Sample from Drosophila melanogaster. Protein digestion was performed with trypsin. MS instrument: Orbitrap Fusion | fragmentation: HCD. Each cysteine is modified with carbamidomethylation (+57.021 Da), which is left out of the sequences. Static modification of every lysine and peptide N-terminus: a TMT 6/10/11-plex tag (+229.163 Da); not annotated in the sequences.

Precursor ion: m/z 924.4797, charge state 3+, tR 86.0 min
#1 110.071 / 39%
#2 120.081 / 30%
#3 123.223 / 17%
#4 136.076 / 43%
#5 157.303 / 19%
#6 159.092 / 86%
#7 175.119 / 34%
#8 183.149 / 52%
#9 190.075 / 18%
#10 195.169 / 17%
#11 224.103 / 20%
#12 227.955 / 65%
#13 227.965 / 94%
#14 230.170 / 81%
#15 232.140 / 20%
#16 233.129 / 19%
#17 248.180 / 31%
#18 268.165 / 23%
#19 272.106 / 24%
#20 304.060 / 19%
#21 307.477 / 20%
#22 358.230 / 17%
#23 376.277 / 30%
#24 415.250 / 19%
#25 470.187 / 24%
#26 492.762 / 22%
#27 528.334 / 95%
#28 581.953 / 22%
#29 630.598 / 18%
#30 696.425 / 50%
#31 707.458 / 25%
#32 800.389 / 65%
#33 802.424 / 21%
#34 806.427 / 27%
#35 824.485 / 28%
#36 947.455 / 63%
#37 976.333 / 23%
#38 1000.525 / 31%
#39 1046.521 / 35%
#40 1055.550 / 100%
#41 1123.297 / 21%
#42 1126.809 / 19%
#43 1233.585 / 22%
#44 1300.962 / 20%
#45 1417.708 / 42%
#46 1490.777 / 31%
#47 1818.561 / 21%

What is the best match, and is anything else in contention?
ANLPAQCAWLSGNLVFPQDEVGR [confident]

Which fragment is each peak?
imm F (120.081), imm W (159.092), y1 (175.119), cleaved tag (230.170), y2 (232.140), b2 (415.250), int PQDE (470.187), b3 (528.334), b5 (696.425), y7 (800.389), b6 (824.485), y8 (947.455), y9 (1046.521), b8 (1055.550), y13 (1417.708)